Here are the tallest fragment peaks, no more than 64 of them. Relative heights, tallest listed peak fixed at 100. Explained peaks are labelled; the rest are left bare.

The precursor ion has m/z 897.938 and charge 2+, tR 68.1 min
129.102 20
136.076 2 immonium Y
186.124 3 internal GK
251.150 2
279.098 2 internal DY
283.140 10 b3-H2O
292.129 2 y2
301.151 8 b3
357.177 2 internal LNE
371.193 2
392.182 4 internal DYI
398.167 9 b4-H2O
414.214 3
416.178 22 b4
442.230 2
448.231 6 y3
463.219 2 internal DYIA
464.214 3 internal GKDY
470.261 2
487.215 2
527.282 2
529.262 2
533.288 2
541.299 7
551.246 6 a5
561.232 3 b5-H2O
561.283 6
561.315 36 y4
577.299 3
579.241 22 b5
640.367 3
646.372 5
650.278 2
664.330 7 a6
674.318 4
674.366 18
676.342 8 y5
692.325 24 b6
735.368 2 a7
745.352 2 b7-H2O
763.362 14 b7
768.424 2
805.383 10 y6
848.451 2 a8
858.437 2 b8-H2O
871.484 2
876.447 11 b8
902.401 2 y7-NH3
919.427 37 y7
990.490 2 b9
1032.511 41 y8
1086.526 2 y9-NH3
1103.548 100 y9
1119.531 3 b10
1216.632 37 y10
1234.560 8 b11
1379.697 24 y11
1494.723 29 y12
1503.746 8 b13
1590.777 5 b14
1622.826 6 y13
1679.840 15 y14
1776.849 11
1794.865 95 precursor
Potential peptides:
* DGKDYIALNEDLRSW (0.50)
* DGKDYLALNEDLRSW (0.50)
Neutral mass: 1793.861 Da

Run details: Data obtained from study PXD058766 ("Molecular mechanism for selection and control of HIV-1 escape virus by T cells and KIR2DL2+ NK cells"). Species in the dataset: Homo sapiens and Human immunodeficiency virus 1. HLA class I-peptide complexes immunoprecipitated with W6/32 from infected cells, acid-eluted, RP-HPLC pre-fractionated into odd/even pools; nanoLC C18 60 min gradient, Q Exactive HF-X DDA, HCD. Digestion enzyme: none used.